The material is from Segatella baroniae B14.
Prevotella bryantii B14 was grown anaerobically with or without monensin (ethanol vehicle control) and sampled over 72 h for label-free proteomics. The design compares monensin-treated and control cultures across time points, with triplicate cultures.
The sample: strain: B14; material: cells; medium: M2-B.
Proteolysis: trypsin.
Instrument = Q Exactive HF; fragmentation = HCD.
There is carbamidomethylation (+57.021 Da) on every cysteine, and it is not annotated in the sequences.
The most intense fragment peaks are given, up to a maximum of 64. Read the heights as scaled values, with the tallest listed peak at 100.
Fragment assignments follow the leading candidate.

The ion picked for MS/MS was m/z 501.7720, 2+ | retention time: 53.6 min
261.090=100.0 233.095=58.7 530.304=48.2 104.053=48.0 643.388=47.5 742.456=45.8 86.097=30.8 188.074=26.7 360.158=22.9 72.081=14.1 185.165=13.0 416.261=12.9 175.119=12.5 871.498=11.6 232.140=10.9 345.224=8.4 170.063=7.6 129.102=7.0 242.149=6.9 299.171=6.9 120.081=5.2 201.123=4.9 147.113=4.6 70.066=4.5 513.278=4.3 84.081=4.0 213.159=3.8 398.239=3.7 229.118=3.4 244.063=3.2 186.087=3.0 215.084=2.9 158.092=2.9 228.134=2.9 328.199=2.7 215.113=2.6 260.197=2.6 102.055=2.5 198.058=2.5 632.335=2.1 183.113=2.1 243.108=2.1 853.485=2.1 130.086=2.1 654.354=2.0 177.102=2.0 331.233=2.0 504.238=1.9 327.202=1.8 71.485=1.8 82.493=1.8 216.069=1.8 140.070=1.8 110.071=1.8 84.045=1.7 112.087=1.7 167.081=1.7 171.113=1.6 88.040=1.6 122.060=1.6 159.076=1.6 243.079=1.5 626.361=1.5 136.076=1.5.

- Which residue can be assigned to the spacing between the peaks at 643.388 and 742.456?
  Between the peaks lies a gap of 99.068, matching valine (V), for which the residue mass is 99.068.

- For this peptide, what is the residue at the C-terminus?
  Arginine [R].

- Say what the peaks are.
  y1 175.119; y2 232.140; y3 345.224; y4 416.261; y5 530.304; y6 643.388; y7 742.456; y8 871.498; b2 261.090; b3 360.158; y1-NH3 158.092; y2-NH3 215.113; y3-NH3 328.199; y5-NH3 513.278; y6-NH3 626.361; y8-H2O 853.485; b2-H2O 243.079; a2 233.095; int IG 171.113; int VI-CO 185.165; int NA 186.087; int EV-CO 201.123; int VI 213.159; int IN 228.134; int EV 229.118; int AIG 242.149; int INA 299.171; int VIN 327.202; int VINA 398.239; imm(V) 72.081; imm(E-H2O) 84.045; imm(L/I) 86.097; imm(E) 102.055; imm(M) 104.053; imm(R-NH3) 112.087

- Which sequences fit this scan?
  MEVINAIGR (confident)

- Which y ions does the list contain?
  y1, y2, y3, y4, y5, y6, y7 and y8.

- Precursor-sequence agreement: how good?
  Theory gives m/z 501.7737; the error is then -3.3 ppm.

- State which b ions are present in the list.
  b2 and b3.